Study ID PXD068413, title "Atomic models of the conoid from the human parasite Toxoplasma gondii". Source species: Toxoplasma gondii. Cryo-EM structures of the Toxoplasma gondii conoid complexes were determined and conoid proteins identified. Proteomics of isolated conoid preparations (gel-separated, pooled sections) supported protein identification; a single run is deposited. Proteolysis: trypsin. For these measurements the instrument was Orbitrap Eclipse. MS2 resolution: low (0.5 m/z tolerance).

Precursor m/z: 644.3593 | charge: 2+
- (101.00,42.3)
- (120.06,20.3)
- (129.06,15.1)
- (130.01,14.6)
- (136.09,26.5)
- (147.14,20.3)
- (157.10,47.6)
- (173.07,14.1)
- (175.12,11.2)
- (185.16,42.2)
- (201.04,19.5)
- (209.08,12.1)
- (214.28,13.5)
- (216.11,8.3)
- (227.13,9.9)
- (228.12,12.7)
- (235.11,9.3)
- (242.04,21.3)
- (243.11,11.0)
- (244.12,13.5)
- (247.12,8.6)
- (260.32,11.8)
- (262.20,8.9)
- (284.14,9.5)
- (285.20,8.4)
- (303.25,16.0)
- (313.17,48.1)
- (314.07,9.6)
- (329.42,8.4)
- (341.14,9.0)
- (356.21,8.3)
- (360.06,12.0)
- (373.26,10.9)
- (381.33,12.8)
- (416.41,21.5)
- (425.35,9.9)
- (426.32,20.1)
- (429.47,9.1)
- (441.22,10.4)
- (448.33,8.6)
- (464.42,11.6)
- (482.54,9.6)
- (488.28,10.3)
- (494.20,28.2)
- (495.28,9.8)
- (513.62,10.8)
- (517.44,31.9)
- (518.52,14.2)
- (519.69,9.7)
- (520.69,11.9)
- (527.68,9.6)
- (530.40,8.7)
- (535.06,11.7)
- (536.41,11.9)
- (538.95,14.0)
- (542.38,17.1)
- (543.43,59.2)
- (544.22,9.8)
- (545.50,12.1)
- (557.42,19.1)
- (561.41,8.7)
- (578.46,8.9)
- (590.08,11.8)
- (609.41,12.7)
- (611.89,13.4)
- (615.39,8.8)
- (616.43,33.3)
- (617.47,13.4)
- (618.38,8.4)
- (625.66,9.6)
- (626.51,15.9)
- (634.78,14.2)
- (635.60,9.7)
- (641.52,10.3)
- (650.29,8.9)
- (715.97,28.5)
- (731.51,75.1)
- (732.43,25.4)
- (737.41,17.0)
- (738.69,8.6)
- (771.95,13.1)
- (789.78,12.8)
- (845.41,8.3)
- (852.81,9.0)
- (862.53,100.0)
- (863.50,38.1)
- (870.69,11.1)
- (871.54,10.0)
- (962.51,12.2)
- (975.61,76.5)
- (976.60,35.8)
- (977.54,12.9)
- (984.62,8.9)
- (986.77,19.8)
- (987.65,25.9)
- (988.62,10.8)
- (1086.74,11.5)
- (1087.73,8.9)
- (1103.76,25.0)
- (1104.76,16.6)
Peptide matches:
#1 ALQLMDVTLQR (confidence 99%)
PTMs: none; Cleavages seen: 9 of 10; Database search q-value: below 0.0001; Source protein: Uncharacterized protein (TGME49_210810, A0A125YQ78); Protein's organism: Toxoplasma gondii
Identified fragments:
- a2 or y1-H2O, 157.10
- y1, 175.12
- b2, 185.16
- y2, 303.25
- b3, 313.17
- y3, 416.41
- b4, 426.32
- y4, 517.44
- y4 isotope, 518.52
- b5, 557.42
- y5, 616.43
- y5 isotope, 617.47
- y6, 731.51
- y6 isotope, 732.43
- y7, 862.53
- y7 isotope, 863.50
- y8, 975.61
- y8 isotope, 976.60
- y9, 1103.76
- y9 isotope, 1104.76